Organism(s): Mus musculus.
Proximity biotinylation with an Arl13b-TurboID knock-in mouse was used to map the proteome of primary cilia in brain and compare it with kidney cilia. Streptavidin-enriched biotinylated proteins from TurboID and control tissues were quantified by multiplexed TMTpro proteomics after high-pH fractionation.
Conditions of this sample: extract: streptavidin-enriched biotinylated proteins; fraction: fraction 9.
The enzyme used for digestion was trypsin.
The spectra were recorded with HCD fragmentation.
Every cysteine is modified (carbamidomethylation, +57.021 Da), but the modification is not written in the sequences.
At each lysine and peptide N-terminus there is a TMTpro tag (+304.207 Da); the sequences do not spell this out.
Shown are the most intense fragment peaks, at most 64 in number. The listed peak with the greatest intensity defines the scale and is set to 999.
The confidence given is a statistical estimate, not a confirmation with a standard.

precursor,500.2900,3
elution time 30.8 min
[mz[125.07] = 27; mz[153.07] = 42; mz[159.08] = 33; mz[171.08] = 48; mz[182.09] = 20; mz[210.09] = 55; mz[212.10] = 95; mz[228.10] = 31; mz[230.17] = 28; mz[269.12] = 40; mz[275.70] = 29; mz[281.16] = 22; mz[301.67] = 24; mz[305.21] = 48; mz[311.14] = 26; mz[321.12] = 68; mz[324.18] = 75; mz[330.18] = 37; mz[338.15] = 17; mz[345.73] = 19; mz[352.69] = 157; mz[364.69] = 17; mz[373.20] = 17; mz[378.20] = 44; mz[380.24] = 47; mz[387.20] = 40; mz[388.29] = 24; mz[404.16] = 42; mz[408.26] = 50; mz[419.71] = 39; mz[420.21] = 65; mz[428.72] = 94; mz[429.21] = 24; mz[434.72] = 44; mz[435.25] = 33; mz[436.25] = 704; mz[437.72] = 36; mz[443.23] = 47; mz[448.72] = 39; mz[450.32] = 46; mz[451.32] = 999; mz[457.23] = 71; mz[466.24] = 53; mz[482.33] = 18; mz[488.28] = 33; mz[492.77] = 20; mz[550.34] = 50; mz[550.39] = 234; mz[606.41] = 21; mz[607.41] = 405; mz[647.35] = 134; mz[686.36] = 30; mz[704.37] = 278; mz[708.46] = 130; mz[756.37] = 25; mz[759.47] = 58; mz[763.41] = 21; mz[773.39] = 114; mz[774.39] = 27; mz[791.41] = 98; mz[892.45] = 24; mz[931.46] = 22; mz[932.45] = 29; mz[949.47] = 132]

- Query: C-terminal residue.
  Lysine, written K.

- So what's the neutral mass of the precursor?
  Mass (neutral) 1497.848 Da, computed as (m/z − 1.00728) × 3.

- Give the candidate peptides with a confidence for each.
  1. MPNGSTGVK (99%)

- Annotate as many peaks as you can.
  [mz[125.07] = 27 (unassigned); mz[153.07] = 42 (unassigned); mz[159.08] = 33 (internal-TG); mz[171.08] = 48 (unassigned); mz[182.09] = 20 (unassigned); mz[210.09] = 55 (unassigned); mz[212.10] = 95 (internal-PN); mz[228.10] = 31 (unassigned); mz[230.17] = 28 (unassigned); mz[269.12] = 40 (internal-PNG); mz[275.70] = 29 (y2^2); mz[281.16] = 22 (unassigned); mz[301.67] = 24 (unassigned); mz[305.21] = 48 (tag ion); mz[311.14] = 26 (unassigned); mz[321.12] = 68 (unassigned); mz[324.18] = 75 (unassigned); mz[330.18] = 37 (unassigned); mz[338.15] = 17 (unassigned); mz[345.73] = 19 (y4-H2O^2); mz[352.69] = 157 (unassigned); mz[364.69] = 17 (unassigned); mz[373.20] = 17 (unassigned); mz[378.20] = 44 (unassigned); mz[380.24] = 47 (unassigned); mz[387.20] = 40 (unassigned); mz[388.29] = 24 (unassigned); mz[404.16] = 42 (unassigned); mz[408.26] = 50 (a1); mz[419.71] = 39 (unassigned); mz[420.21] = 65 (unassigned); mz[428.72] = 94 (unassigned); mz[429.21] = 24 (unassigned); mz[434.72] = 44 (unassigned); mz[435.25] = 33 (unassigned); mz[436.25] = 704 (b1); mz[437.72] = 36 (unassigned); mz[443.23] = 47 (unassigned); mz[448.72] = 39 (unassigned); mz[450.32] = 46 (unassigned); mz[451.32] = 999 (y1); mz[457.23] = 71 (unassigned); mz[466.24] = 53 (unassigned); mz[482.33] = 18 (unassigned); mz[488.28] = 33 (unassigned); mz[492.77] = 20 (unassigned); mz[550.34] = 50 (unassigned); mz[550.39] = 234 (y2); mz[606.41] = 21 (unassigned); mz[607.41] = 405 (y3); mz[647.35] = 134 (b3); mz[686.36] = 30 (b4-H2O); mz[704.37] = 278 (b4); mz[708.46] = 130 (y4); mz[756.37] = 25 (unassigned); mz[759.47] = 58 (unassigned); mz[763.41] = 21 (a5); mz[773.39] = 114 (b5-H2O); mz[774.39] = 27 (unassigned); mz[791.41] = 98 (b5); mz[892.45] = 24 (b6); mz[931.46] = 22 (b7-H2O); mz[932.45] = 29 (b7-NH3); mz[949.47] = 132 (b7)]

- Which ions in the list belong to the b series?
  b1, b3, b4, b5, b6 and b7.